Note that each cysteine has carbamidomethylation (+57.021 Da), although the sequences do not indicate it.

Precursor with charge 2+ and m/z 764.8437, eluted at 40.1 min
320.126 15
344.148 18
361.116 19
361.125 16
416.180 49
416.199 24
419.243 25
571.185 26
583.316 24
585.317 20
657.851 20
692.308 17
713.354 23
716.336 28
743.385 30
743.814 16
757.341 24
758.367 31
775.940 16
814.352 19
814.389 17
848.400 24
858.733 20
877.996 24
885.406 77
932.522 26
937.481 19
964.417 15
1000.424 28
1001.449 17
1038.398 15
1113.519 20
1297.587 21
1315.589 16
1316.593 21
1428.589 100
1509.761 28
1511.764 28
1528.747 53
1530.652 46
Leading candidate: NVSDLDAVTCFCK [0.99]
Chemical formula: C63H101N17O23S2; Theoretical neutral mass: 1527.6698 Da; Mass error: +2.0 ppm; Explained intensity: 27%
What each peak is:
| m/z | ion |
|---|---|
| 814.352 | y6 |
| 885.406 | y7 |
| 1000.424 | y8 |
| 1113.519 | y9 |
| 1315.589 | y11 |
| 416.180 | b4 |
| 814.389 | b8 |
| 1297.587 | y11-18 |
| 344.148 | int DLD |
| 1316.593 | y11 13C |

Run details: The sample was obtained from Arabidopsis thaliana. Recorded for this sample: material: seedlings; time: 10 days; extract: anti-GFP immunoprecipitation. The peptides come from proteins digested with trypsin. Recorded with CID fragmentation (instrument: timsTOF Pro).